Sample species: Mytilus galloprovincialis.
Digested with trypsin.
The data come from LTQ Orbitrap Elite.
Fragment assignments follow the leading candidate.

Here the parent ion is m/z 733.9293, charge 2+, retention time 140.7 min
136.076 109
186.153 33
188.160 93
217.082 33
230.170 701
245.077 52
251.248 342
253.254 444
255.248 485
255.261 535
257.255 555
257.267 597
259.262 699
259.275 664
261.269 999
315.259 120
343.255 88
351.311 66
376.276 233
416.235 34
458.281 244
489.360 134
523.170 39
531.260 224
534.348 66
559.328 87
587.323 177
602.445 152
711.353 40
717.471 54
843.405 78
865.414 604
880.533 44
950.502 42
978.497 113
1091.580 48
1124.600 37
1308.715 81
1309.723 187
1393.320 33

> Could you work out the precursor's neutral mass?
The expression (m/z − 1.00728) × 2 evaluates to 1465.844 Da.

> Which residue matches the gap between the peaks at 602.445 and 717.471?
They sit 115.026 apart, and that matches aspartate (D) (residue mass 115.027).

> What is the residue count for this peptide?
8 amino acid residues.

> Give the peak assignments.
tag ion 230.170, b5 865.414, b2 458.281, y1 376.276, b3 587.323, y3 602.445, y2 489.360, a1 315.259, b6 978.497, imm(Y) 136.076, b1 343.255, a3 559.328, y4 717.471, b7 1091.580, y5 880.533, a6 950.502, internal-DEYD 523.170, y7 1124.600

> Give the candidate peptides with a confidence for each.
(+229.16)-LDEYDLLK(+229.16)
Reliability: 99%

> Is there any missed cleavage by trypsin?
No missed cleavages.

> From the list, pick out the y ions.
y1, y2, y3, y4, y5 and y7.